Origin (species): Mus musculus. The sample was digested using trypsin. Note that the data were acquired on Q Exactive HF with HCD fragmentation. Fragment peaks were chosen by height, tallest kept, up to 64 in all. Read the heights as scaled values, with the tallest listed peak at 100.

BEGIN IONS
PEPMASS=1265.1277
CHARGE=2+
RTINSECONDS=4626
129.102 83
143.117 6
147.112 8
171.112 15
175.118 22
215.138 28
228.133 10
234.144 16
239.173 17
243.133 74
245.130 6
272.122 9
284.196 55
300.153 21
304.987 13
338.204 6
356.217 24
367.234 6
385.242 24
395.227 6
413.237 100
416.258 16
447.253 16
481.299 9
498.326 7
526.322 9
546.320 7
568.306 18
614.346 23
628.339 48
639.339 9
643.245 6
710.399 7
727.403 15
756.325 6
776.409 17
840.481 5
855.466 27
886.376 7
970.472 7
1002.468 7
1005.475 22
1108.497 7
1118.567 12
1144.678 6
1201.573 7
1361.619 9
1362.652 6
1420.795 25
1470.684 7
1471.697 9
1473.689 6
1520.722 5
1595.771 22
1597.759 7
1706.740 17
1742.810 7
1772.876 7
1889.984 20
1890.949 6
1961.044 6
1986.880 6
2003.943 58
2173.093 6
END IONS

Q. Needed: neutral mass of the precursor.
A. In daltons, 2528.241, from (m/z − 1.00728) × 2.

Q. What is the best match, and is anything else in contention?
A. GLIEIPSLSEENEINDTEVNVSK [0.99]

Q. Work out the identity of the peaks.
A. y1 (147.112), y2 (234.144), y4 (447.253), y5 (546.320), y7 (776.409), y9 (1005.475), y10 (1118.567), y15 (1706.740), y18 (2003.943), y18^2 (1002.468), b2 (171.112), b3 (284.196), b4 (413.237), b5 (526.322), b7 (710.399), y1-18 (129.102), y18-17 (1986.880), b4-18 (395.227), a2 (143.117), a4 (385.242), a5 (498.326), int(LIE-18) (338.204), int(LIE) (356.217)

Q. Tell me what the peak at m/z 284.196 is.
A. Peak m/z 284.196 -> b3: the first 3 residues (GLI), charge 1+.

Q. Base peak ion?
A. You are looking at b4 at m/z 413.237, which corresponds to the first 4 residues (GLIE), charge 1+.